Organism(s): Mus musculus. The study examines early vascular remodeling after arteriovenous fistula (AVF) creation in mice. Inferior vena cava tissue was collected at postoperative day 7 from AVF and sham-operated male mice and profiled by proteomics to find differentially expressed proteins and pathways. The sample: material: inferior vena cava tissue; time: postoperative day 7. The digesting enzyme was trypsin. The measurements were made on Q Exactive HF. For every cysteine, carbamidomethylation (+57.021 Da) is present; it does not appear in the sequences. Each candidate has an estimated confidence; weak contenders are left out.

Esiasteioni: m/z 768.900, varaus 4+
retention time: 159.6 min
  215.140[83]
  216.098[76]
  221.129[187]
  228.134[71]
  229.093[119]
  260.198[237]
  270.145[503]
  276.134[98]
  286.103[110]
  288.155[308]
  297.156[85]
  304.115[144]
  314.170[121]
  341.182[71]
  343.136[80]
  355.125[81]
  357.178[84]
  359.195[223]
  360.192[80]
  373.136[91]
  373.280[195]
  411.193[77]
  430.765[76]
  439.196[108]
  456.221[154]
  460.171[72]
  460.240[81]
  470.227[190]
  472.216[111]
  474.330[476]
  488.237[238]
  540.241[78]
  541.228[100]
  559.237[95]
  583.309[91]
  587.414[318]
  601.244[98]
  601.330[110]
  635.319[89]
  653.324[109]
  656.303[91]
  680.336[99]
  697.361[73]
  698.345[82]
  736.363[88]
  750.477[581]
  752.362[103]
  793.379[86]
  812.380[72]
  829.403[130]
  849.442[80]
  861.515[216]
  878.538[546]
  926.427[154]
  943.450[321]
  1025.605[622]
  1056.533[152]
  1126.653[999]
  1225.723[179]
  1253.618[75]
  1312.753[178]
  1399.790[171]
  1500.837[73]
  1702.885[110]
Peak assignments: 260.20: y2 +LK, 373.28: y3 +L, 474.33: y4 +T, 587.41: y5 +L, 750.48: y6 +Y, 878.54: y7 +Q, 1025.61: y8 +F, 1126.65: y9 +T, 1225.72: y10 +V, 1312.75: y11 +S, 1399.79: y12 +S, 1500.84: y13 +T, 1702.89: y15 +SD, 288.16: b3 +SSI, 359.20: b4 +A, 488.24: b5 +E, 829.40: b8 +LNN, 943.45: b9 +N, 1056.53: b10 +I, 861.52: y7-NH3, 430.77: y7-H2O++, 270.15: b3-H2O, 341.18: b4-H2O, 470.23: b5-H2O, 583.31: b6-H2O, 697.36: b7-H2O, 698.35: b7-NH3, 812.38: b8-NH3, 926.43: b9-NH3, 1253.62: b12-H2O, 460.24: a5, 215.14: LT internal, 216.10: QS internal, 228.13: LN internal, 229.09: NN internal, 276.13: FQ internal, 286.10: SDT-H2O internal, 304.12: SDT internal, 314.17: IAE internal, 343.14: NNN internal, 357.18: ELN internal, 439.20: FQY internal, 456.22: LNNN internal
Candidate sequences:
- SSIAELNNNIQSVSDTSSVTFQYLTLLK: 0.99
Molecular formula: C134H218N34O48; Backbone bonds with an ion: 19 of 27; Protein's organism: Mus musculus; Measured neutral mass: 3071.571 Da; Order not shown by the fragments: S1-I3, L6-N8, Q11-V13, S14-D15, L27-K28